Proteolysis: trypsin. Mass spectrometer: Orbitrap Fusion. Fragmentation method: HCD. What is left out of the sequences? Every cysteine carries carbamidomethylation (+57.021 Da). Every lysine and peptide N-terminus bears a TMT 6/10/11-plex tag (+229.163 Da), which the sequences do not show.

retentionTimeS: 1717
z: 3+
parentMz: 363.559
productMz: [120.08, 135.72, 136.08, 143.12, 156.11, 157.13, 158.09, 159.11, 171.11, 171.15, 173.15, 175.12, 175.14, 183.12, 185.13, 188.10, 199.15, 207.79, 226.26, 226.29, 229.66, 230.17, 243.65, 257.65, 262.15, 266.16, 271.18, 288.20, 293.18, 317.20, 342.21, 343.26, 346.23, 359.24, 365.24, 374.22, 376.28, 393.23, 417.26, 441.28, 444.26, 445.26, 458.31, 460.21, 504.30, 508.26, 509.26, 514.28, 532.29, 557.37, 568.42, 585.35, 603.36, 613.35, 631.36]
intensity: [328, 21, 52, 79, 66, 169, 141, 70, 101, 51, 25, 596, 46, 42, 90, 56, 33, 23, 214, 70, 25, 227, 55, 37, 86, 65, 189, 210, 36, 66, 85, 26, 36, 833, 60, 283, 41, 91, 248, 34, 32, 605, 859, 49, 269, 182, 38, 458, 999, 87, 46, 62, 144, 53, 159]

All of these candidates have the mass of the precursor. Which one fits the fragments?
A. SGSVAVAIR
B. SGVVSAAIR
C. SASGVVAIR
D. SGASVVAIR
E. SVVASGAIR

Answer: D, SGASVVAIR. Count of matched b and y ions: 8 for A, 5 for B, 9 for C, 11 for D and 4 for E.

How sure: very strong
Peak identities:
143.12,int VA-CO
157.13,int AI-CO
158.09,y1-NH3
171.11,int VA
175.12,y1
185.13,int AI
229.66,y4^2+
230.17,whole tag
271.18,y2-NH3
288.20,y2
317.20,b1
342.21,y3-NH3
346.23,a2
359.24,y3
374.22,b2
417.26,a3
445.26,b3
458.31,y4
504.30,a4
514.28,b4-H2O
532.29,b4
557.37,y5
603.36,a5
613.35,b5-H2O
631.36,b5